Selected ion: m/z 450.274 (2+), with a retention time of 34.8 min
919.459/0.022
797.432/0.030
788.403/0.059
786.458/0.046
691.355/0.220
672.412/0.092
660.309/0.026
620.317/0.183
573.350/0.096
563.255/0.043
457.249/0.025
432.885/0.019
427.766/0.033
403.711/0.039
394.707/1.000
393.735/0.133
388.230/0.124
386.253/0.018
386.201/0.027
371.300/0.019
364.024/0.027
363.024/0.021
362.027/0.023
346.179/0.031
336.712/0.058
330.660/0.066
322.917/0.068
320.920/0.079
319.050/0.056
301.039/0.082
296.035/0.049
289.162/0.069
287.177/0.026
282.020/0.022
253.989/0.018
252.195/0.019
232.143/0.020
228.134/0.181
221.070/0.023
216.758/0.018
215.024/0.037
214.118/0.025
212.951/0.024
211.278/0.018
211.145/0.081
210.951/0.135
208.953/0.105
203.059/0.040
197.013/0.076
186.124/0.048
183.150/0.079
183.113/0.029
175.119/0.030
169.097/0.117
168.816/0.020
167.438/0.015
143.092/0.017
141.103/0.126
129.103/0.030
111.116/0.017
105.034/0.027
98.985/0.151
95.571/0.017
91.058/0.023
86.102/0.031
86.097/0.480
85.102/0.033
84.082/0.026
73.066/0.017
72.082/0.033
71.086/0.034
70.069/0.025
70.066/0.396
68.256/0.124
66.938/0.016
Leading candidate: INVK[+57.0215]VGGR
Conf.: highly likely, 90%
Formula: C38H70N14O11
Monoisotopic mass: 898.5348 Da
Share of listed intensity explained: 25%
Fragment matches:
immonium L/I	86.097
b2+	228.134
y7++	393.735
y4+	388.230
y5+	573.350
y6+	672.412
y3+	289.162
y6++	336.712
y7+	786.458
immonium V	72.082
y1+	175.119
y5++	287.177
int(VGG)	214.118
y2+	232.143

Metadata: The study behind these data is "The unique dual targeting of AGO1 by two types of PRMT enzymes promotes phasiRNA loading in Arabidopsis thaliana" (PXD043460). Sample source (organism): Arabidopsis thaliana. The study examines arginine methylation of the Arabidopsis silencing effector AGO1 and the PRMT enzymes responsible. An AGO1 protein band excised from SDS-PAGE was digested and analysed by LC-MS/MS to map symmetric and asymmetric arginine dimethylation sites. Experimental condition: extract: in-gel trypsin digest. Proteolysis was carried out with trypsin. Mass spectrometer: Q Exactive.